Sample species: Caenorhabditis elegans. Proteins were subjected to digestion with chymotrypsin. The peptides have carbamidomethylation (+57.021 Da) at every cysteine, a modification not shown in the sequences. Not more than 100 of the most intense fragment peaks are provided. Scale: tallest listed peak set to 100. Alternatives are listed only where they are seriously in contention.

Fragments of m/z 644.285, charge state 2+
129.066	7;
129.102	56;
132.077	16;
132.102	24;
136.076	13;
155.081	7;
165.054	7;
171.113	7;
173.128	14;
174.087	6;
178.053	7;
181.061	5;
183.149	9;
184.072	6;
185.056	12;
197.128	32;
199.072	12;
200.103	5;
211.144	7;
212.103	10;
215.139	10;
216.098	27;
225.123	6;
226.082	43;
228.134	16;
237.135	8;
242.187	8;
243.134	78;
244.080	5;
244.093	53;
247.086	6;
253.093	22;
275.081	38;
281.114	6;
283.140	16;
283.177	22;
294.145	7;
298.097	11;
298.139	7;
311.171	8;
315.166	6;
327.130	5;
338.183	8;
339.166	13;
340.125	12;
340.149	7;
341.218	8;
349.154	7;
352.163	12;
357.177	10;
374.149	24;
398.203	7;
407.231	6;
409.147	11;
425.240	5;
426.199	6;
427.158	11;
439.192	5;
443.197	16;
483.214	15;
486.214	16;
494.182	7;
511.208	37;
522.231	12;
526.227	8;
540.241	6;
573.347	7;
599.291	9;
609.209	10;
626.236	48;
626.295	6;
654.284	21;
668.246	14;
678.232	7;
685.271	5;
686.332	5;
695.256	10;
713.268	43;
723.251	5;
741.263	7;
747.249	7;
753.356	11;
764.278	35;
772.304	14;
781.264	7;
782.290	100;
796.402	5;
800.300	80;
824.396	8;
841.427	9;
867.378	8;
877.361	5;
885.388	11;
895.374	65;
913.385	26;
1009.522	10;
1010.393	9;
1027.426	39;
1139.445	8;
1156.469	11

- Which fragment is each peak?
  * 132.10 = y1
* 216.10 = internal-NE-CO
* 226.08 = internal-NE-H2O
* 228.13 = internal-IN
* 237.14 = internal-VH
* 243.13 = y2-H2O
* 244.09 = internal-NE
* 247.09 = a2
* 253.09 = internal-HD
* 275.08 = b2
* 315.17 = internal-SIN
* 340.13 = internal-HDS
* 352.16 = internal-VHD
* 357.18 = y3-H2O
* 374.15 = b3
* 427.16 = internal-HDSS
* 439.19 = internal-VHDS
* 483.21 = a4
* 494.18 = b4-NH3
* 511.21 = b4
* 609.21 = b5-NH3
* 626.24 = b5
* 685.27 = a6
* 695.26 = b6-H2O
* 713.27 = b6
* 772.30 = a7
* 782.29 = b7-H2O
* 800.30 = b7
* 885.39 = a8
* 895.37 = b8-H2O
* 913.39 = b8
* 1010.39 = b9-NH3
* 1027.43 = b9
* 1139.45 = b10-NH3
* 1156.47 = b10

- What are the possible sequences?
  NCVHDSSINEL
Match confidence: 99%
Close rivals: -

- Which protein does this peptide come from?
  Nop domain-containing protein (nol-58, O45012), residues 104 to 114.

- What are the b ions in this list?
  b2, b3, b4, b5, b6, b7, b8, b9 and b10.

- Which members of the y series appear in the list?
  y1.